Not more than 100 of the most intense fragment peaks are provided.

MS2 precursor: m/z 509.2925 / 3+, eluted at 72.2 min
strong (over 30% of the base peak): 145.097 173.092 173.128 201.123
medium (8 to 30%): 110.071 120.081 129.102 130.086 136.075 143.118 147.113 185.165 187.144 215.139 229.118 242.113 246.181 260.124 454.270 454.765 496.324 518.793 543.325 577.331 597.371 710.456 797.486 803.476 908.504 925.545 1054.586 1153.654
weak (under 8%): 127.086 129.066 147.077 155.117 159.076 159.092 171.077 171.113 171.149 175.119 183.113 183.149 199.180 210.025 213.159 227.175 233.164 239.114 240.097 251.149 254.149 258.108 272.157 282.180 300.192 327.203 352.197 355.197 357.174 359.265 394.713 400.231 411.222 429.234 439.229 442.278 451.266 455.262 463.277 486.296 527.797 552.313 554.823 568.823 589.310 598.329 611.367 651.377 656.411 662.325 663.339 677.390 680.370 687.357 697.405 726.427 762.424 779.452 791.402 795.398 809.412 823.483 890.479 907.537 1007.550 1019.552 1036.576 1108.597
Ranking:
#1 TASIVEQSLTHLVK	confident, 99%
Formula: C67H116N18O22
Theoretical neutral mass: 1524.8512 Da
Explained intensity: 73%
Backbone bonds with an ion: 12 of 13
Neutral mass: 1524.856 Da
Ion assignments: 145.097 a2 | 173.128 internal SI-CO | 201.123 internal SI | 173.092 b2 | 797.486 y7 | 1054.586 y9 | 110.071 imm H | 187.144 internal LT-CO | 129.102 y1-H2O | 147.113 y1 | 597.371 y5 | 925.545 y8 | 1153.654 y10 | 229.118 internal VE | 577.331 y10(2+) | 242.113 b3-H2O | 130.086 y1-NH3 | 496.324 y4 | 518.793 y9-H2O(2+) | 215.139 internal LT | 185.165 internal IV-CO | 710.456 y6 | 454.765 y8-NH3(2+) | 260.124 b3 | 454.270 b5-H2O | 246.181 y2 | 300.192 internal SIV | 359.265 y3 | 254.149 internal ASI-H2O | 1036.576 y9-H2O | 352.197 internal LTH | 213.159 internal IV | 251.149 internal HL | 240.097 internal EQ-H2O | 677.390 y12(2+) | 258.108 internal EQ | 355.197 b4-H2O | 527.797 y9(2+) | 183.113 internal SI-H2O | 357.174 internal VEQ | 451.266 internal THLV | 272.157 internal ASI | 907.537 y8-H2O | 439.229 internal SLTH | 239.114 internal TH | 159.076 internal AS | 568.823 y10-NH3(2+) | 429.234 internal SIVE | 463.277 y8(2+) | 282.180 internal SIV-H2O

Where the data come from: Material from Homo sapiens was analysed. Recorded for this sample: material: lung tissue; clinical group: adjacent non-malignant lung tissue; method: nanoLC-MS/MS, Q Exactive Plus, data-dependent, label-free. Fragmentation method: HCD.